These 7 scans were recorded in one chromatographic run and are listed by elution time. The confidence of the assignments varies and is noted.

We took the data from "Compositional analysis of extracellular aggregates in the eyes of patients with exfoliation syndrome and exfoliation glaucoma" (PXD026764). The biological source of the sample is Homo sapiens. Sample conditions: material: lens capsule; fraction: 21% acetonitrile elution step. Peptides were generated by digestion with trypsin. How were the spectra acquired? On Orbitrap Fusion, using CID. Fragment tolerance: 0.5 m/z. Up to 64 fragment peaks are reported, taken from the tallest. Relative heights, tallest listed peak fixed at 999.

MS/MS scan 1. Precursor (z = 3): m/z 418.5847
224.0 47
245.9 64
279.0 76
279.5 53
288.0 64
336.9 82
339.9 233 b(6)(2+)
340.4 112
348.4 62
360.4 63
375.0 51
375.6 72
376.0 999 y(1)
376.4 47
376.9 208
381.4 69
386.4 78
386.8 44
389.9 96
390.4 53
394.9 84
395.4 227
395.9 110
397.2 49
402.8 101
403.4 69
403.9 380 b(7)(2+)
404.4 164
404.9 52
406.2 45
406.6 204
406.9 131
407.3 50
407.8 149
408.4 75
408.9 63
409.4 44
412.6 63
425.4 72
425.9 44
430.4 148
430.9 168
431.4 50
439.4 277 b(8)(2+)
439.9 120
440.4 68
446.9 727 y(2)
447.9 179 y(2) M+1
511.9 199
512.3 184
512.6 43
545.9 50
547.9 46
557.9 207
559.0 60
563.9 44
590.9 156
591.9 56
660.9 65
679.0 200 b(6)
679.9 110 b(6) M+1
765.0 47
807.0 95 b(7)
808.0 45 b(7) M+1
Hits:
- LLHSLDQAK[TMT6plex] (confidence 75%)

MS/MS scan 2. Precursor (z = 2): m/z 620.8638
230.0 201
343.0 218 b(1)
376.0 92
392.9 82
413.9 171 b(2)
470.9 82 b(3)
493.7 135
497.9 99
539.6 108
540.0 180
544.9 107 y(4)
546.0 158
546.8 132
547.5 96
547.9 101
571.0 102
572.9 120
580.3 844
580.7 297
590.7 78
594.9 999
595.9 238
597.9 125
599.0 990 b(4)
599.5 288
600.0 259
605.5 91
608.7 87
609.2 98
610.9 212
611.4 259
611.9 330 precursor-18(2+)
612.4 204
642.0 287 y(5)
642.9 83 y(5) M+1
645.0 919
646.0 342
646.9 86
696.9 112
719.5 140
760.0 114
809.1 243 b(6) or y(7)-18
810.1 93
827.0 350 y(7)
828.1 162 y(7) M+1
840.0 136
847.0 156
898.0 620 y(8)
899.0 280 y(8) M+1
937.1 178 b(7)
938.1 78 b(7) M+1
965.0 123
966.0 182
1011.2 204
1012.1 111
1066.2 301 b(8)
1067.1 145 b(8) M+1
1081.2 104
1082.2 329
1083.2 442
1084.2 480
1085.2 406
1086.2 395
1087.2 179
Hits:
- [TMT6plex]-LAGQPLQER (confidence 99%)
Mods: a TMT 6/10/11-plex tag on the N-terminus | Bonds covered: 7 of 8 | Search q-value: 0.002 | Source protein: Apolipoprotein E (APOE, P02649) | Taxon: Homo sapiens | Cleavage: one end was not made by the enzyme

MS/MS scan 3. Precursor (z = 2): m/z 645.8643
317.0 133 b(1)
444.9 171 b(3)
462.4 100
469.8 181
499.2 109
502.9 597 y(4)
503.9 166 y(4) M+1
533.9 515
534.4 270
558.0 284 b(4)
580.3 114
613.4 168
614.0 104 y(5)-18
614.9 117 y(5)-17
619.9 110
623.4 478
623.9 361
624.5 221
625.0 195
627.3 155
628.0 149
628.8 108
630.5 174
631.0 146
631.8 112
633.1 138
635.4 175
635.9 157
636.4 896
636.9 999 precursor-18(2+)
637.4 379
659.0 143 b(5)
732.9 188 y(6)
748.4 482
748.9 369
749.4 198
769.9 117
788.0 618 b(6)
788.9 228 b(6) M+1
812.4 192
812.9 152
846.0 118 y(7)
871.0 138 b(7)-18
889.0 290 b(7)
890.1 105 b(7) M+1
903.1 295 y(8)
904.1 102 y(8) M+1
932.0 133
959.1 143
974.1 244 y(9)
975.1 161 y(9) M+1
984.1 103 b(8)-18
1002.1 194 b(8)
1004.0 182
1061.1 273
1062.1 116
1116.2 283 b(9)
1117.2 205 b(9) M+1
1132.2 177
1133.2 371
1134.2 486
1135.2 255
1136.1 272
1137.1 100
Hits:
- [TMT6plex]-SAGLTETLNR (confidence 99%)
Mods: a TMT 6/10/11-plex tag on the N-terminus | Bonds covered: 9 of 9 | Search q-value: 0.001 | Source protein: Transforming growth factor-beta-induced protein ig-h3 (TGFBI, Q15582) | Taxon: Homo sapiens | Cleavage: one end was not made by the enzyme

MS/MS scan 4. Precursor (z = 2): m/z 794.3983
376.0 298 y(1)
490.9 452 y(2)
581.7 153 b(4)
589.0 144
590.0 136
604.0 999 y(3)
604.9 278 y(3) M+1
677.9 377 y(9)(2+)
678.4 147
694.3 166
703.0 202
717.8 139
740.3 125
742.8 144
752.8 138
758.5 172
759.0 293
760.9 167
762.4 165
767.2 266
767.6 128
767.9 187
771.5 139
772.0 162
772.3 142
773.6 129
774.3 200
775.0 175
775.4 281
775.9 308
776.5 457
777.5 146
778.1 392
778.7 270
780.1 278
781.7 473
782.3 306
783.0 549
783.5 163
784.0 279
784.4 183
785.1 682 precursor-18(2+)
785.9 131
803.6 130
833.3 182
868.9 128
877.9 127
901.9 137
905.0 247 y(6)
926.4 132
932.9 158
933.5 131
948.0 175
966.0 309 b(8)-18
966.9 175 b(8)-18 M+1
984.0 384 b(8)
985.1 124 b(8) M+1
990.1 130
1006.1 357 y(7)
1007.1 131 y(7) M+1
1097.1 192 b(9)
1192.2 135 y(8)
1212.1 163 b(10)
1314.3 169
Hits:
- TMYWTDSVLDK[TMT6plex] (confidence 95%)
Mods: a TMT 6/10/11-plex tag on K11 | Bonds covered: 7 of 10 | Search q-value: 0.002 | Source protein: Nidogen-2 (NID2, Q14112) | Taxon: Homo sapiens

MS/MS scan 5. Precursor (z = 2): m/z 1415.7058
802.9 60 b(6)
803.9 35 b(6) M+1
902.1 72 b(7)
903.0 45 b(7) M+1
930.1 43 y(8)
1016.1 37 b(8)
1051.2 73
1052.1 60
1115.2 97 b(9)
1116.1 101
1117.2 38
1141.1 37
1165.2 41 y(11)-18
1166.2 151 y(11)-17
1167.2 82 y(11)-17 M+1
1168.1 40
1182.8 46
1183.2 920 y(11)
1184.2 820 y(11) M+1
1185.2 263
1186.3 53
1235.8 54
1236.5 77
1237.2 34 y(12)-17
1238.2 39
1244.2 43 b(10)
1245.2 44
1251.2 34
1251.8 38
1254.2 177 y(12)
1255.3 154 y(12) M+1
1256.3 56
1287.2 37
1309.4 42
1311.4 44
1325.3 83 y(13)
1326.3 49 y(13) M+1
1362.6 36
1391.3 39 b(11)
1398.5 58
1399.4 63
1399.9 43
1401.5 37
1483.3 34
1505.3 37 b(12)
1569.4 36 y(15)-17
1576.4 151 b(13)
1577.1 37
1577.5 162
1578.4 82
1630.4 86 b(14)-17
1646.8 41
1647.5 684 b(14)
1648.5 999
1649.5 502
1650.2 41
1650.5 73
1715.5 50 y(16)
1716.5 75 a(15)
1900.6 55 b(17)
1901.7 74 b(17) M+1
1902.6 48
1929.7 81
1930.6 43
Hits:
- [TMT6plex]-NVSTGDVNVEM[Oxidation]NAAPGVDLTQLLNN (confidence 65%)

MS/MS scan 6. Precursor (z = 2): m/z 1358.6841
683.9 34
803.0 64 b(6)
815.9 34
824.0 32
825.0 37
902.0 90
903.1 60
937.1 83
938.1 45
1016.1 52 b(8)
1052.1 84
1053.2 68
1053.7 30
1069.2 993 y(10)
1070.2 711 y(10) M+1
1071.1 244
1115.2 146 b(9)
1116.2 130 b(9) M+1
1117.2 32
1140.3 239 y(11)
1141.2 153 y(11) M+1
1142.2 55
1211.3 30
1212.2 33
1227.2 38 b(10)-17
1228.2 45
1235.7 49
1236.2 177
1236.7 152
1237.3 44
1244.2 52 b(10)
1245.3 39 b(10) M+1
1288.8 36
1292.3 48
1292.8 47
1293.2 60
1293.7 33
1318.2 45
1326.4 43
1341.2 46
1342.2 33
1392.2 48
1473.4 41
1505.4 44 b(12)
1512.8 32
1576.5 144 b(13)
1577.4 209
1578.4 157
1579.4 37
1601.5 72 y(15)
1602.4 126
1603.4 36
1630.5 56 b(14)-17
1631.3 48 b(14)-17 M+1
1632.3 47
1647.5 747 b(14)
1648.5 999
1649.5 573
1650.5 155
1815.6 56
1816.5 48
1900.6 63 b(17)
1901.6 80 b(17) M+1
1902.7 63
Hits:
- [TMT6plex]-NVSTGDVNVEM[Oxidation]NAAPGVDLTQLLN (confidence 70%)

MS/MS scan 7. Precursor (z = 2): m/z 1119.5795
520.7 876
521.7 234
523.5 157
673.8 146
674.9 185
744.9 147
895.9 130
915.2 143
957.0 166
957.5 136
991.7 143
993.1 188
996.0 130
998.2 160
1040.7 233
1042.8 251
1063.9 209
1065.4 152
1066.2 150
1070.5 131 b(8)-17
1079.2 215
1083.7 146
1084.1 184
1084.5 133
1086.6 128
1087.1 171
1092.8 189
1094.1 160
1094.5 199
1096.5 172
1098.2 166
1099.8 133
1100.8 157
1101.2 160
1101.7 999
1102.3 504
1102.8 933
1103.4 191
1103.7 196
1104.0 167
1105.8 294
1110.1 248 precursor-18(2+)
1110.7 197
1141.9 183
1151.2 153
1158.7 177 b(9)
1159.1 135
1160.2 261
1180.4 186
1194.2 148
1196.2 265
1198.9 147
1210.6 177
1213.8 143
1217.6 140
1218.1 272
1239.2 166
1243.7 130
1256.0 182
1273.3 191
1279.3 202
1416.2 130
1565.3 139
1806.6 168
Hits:
- [TMT6plex]-SDLEANVEALVEESSFLR via the M+1 peak (confidence 25%)